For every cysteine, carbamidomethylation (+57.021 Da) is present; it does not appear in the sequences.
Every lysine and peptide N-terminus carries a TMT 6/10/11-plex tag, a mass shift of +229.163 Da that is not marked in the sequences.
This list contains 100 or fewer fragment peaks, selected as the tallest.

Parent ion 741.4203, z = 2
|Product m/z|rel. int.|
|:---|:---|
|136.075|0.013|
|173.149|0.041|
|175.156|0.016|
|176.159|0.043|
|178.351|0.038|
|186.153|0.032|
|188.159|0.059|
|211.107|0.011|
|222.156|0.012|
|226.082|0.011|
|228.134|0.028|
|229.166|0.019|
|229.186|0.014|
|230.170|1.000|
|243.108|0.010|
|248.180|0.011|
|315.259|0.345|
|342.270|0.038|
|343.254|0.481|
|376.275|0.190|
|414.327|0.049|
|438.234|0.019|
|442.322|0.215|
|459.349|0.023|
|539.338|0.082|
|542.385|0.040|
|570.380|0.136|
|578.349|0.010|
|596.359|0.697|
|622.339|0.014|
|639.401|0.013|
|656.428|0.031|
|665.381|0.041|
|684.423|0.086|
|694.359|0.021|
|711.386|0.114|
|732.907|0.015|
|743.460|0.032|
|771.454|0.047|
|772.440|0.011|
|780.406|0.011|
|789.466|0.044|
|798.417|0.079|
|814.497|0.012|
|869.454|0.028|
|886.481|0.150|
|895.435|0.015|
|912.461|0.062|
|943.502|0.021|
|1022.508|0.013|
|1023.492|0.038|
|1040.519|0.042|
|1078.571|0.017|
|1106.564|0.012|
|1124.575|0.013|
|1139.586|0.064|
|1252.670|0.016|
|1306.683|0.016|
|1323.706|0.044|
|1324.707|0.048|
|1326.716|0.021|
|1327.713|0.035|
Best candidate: IVQNSN(deam)GYK (prob. 99%)
Molecular formula: C60[13C]8H110N14[15N]2O20
Monoisotopic mass: 1480.8291 Da
Matched intensity: 85%
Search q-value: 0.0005
Explained peaks: y1 (376.275) | y2 (539.338) | y3 (596.359) | y4 (711.386) | y5 (798.417) | y6 (912.461) | y7 (1040.519) | y8 (1139.586) | b1 (343.254) | b2 (442.322) | b3 (570.380) | b4 (684.423) | b5 (771.454) | b6 (886.481) | b7 (943.502) | b8 (1106.564) | y3-H2O (578.349) | y4-NH3 (694.359) | y5-H2O (780.406) | y6-NH3 (895.435) | y7-H2O (1022.508) | y7-NH3 (1023.492) | b6-NH3 (869.454) | a1 (315.259) | a2 (414.327) | a3 (542.385) | a4 (656.428) | a5 (743.460) | a8 (1078.571) | p-NH3^2+ (732.907) | int. VQ (228.134) | int. QN (243.108) | imm Y (136.075) | tag ion (230.170)

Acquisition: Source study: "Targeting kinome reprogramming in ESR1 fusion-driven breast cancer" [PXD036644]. Organisms in this study: Homo sapiens and Mus musculus. Experimental condition: material: patient-derived xenograft tumor; clinical group: ER-positive breast cancer; fraction: 04. The enzyme used for digestion was trypsin. Instrument used: LTQ Orbitrap. Fragmentation used: HCD.